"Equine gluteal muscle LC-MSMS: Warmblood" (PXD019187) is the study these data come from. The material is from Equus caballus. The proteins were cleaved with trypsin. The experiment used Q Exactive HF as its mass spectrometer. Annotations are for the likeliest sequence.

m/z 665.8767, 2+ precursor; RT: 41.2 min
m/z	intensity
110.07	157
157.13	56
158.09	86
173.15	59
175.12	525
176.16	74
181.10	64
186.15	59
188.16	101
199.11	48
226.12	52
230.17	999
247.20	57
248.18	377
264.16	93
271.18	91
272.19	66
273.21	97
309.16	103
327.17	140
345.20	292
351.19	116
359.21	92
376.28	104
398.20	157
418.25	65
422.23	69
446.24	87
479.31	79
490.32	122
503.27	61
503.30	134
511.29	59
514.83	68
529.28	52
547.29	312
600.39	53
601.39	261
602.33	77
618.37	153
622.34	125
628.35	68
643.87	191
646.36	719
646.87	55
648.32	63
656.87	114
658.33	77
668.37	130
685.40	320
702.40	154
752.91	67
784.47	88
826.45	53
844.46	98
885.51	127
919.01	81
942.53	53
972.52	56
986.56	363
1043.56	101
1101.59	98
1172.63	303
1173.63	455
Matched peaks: y1 +R at 175.12, y6 at 685.40, y7 +V at 784.47, y8 +T at 885.51, y9 +T at 986.56, b1 +(tmt)-D at 345.20, b2 +T at 446.24, b3 +T at 547.29, b4 +V at 646.36, b6 +PT at 844.46, b7 +Q at 972.52, b8 +A at 1043.56, y1-NH3 at 158.09, y2-NH3 at 271.18, y6-NH3 at 668.37, b3-H2O at 529.28, b4-H2O at 628.35, b6-H2O at 826.45, a2 at 418.25, a4 at 618.37, prec-H2O²⁺ at 656.87, int PTQ-H2O at 309.16, int PTQ at 327.17, int PTQA at 398.20, int PTQAI at 511.29, tag ion at 230.17
Plausible peptides:
1. (tmt)-DTTVPTQAIR [firm, 99%]
Modifications: a TMT 6/10/11-plex tag on the N-terminus
Molecular formula: C54[13C]4H100N15[15N]O19
Calculated monoisotopic mass: 1329.7455 Da
Mass error: -5.0 ppm
Explained intensity: 55%
Bonds covered: 8 of 9
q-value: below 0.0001
Order taken from the database: P5-T6